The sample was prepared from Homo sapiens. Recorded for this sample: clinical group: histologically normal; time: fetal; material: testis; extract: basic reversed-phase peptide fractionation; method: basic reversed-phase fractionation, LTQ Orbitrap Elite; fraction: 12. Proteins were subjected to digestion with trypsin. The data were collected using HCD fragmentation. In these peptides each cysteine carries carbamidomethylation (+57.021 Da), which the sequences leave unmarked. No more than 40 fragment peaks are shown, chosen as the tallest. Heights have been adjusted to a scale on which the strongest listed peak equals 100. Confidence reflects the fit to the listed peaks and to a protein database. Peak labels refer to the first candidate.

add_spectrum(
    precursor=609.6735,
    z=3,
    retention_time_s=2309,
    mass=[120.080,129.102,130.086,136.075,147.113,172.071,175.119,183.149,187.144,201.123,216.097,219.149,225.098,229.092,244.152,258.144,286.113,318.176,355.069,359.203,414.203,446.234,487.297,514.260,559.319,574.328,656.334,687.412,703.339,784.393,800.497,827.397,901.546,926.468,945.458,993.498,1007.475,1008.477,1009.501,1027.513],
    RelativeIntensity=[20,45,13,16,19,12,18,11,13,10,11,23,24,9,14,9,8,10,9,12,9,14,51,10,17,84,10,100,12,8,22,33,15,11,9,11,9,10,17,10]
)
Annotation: 147.113 -> y1; 487.297 -> y4; 244.152 -> y4^2; 574.328 -> y5; 687.412 -> y6; 800.497 -> y7; 901.546 -> y8; 172.071 -> b2; 229.092 -> b3; 286.113 -> b4; 827.397 -> b9; 414.203 -> b9^2; 926.468 -> b10; 1027.513 -> b11; 514.260 -> b11^2; 129.102 -> y1-18; 130.086 -> y1-17; 1009.501 -> b11-18; 201.123 -> int. VT
Putative peptide: (+43.01)-GAGGQGKLDVTILSPSRK (confidence 99%)
Elemental formula: C77H135N25O26